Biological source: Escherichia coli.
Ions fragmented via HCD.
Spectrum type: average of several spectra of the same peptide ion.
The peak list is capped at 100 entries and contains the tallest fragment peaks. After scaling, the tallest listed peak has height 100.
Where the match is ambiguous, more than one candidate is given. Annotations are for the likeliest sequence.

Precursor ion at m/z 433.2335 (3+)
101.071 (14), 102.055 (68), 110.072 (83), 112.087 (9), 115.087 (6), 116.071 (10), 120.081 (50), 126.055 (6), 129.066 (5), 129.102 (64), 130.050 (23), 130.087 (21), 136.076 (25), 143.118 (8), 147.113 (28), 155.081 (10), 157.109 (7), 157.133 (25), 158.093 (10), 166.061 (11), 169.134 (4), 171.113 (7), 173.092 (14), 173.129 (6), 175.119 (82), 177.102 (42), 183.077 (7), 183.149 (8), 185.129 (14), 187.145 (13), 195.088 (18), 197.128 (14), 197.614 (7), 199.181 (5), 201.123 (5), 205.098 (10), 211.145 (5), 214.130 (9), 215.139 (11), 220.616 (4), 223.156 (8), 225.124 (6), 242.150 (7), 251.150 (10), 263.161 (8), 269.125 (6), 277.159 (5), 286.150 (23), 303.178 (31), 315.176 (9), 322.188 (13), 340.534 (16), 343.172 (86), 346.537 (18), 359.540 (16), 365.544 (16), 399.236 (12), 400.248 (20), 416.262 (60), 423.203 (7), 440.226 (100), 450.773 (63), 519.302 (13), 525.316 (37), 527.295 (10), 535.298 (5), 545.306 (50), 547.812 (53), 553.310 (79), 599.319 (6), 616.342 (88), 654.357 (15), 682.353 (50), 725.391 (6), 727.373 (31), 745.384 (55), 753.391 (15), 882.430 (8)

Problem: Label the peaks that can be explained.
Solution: 175.12 [y_1], 303.18 [y_2], 416.26 [y_3], 545.31 [y_4], 616.34 [y_5], 745.38 [y_6], 214.13 [b_2], 343.17 [b_3], 440.23 [b_4], 220.62 [b_4^2], 553.31 [b_5], 277.16 [b_5^2], 682.35 [b_6], 753.39 [b_7], 882.43 [b_8], 157.11 [y_1-18], 158.09 [y_1-17], 286.15 [y_2-17], 399.24 [y_3-17], 527.30 [y_4-18], 599.32 [y_5-17], 727.37 [y_6-18], 423.20 [b_4-17], 535.30 [b_5-18], 315.18 [a_3], 525.32 [a_5], 654.36 [a_6], 725.39 [a_7], 183.15 [PL-28 internal], 211.15 [PL internal], 242.15 [IQ internal], 101.07 [Q immonium], 102.06 [E immonium], 112.09 [R-17 immonium]

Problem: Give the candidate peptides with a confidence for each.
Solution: RGEPLEAEIQR, 0.99

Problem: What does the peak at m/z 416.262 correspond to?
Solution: The peak at m/z 416.262 belongs to y_3, i.e. the last 3 residues (IQR), charge 1+.

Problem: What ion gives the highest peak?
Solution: What appears at m/z 440.226 is b_4, namely the first 4 residues (RGEP), charge 1+.

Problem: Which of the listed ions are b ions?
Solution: b2, b3, b4, b5, b6, b7 and b8.